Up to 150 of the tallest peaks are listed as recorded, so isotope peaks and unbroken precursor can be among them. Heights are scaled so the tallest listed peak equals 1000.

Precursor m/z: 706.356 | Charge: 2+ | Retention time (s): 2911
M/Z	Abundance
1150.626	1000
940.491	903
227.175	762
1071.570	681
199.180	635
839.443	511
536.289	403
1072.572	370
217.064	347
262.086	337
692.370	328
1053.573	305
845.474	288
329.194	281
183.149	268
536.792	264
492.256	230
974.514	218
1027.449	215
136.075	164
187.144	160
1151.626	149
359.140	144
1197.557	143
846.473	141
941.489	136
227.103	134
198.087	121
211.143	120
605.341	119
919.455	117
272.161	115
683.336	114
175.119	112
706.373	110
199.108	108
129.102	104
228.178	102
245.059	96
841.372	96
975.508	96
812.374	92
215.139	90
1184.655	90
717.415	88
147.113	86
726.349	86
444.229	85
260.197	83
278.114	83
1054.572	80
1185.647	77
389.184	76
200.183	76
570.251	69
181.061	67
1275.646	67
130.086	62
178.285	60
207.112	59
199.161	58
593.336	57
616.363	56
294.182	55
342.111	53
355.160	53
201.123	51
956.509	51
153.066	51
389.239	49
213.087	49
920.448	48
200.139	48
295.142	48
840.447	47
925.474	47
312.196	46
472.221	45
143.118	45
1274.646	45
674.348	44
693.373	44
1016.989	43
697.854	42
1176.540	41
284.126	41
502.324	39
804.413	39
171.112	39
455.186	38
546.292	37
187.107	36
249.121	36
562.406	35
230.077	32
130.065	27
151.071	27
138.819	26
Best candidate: M(+15.99)NPITFSIYPGR, 0.99
Calculated mass: 1410.6966 Da | Matched intensity: 38% | Bond coverage: 9 of 11 | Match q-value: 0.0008 | Measured neutral mass: 1410.697 Da | Residues whose order the peaks leave open: M1-N2, P10-G11
Peak assignments:
* 136.08 = immonium Y
* 175.12 = y1
* 198.09 = b2-64
* 245.06 = b2-17
* 262.09 = b2
* 295.14 = b3-64
* 329.19 = y3
* 342.11 = b3-17
* 359.14 = b3
* 444.23 = a4
* 472.22 = b4
* 492.26 = y4
* 546.29 = internal PITFS
* 605.34 = y5
* 692.37 = y6
* 693.37 = y6 isotope
* 839.44 = y7
* 840.45 = y7 isotope
* 940.49 = y8
* 941.49 = y8 isotope
* 1053.57 = y9
* 1054.57 = y9 isotope
* 1150.63 = y10
* 1151.63 = y10 isotope

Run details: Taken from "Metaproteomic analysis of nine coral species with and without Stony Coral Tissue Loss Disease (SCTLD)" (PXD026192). Sample details: organism: Pseudodiploria strigosa; material: coral nubbin (tissue with skeleton). Enzyme used for proteolysis: trypsin. The spectra were recorded on Orbitrap Fusion Lumos.